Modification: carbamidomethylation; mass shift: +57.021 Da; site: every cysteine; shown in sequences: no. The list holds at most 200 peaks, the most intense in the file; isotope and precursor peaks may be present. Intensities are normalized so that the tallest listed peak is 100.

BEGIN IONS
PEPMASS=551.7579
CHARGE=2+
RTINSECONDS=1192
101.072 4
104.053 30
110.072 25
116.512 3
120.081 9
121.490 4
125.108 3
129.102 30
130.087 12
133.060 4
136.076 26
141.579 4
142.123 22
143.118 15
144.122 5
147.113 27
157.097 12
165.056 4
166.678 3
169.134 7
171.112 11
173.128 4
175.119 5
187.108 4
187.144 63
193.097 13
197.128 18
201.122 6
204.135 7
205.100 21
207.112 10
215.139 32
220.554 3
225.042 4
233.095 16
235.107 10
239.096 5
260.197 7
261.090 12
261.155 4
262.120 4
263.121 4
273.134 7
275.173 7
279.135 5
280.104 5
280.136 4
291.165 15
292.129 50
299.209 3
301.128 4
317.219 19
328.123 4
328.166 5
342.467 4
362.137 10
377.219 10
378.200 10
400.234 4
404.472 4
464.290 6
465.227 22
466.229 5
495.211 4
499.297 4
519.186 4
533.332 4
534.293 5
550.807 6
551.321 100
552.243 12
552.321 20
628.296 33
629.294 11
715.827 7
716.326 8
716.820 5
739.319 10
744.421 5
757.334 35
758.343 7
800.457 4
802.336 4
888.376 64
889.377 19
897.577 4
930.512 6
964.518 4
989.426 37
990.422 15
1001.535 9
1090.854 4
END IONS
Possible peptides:
- ITMEYSSSGK	0.99
Modifications: none; Chemical formula: C46H75N11O18S; Theoretical neutral mass: 1101.5012 Da; Cleavages seen: 9 of 9; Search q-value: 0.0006; From protein: G-rich sequence factor 1 (GRSF1, Q12849); Residues: 429-438; Protein's organism: Homo sapiens; Precursor neutral mass: 1101.501 Da; Residues whose order the peaks leave open: none
Interpreted peaks: imm M (104.053), y1-H2O (129.102), y1-NH3 (130.087), imm Y (136.076), y1 (147.113), y2-NH3 (187.108), a2 (187.144), b2-H2O (197.128), y2 (204.135), internal TM-CO (205.100), b2 (215.139), internal TM (233.095), internal ME (261.090), y3 (291.165), b3-H2O (328.166), internal TME (362.137), y4 (378.200), y5 (465.227), y5 isotope (466.229), y9++ (495.211), y6 (628.296), y6 isotope (629.294), y7-H2O (739.319), y7 (757.334), y7 isotope (758.343), y8 (888.376), y8 isotope (889.377), y9 (989.426), y9 isotope (990.422)

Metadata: The origin of the sample is Homo sapiens. Recorded for this sample: strain: HCT116 (prey membrane proteins); material: streptavidin pull-down eluate; genotype: wild type F. nucleatum bait; treatment: bait: biotinylated F. nucleatum membrane proteins. Digestion protease: trypsin. These are HCD spectra acquired on Q Exactive HF.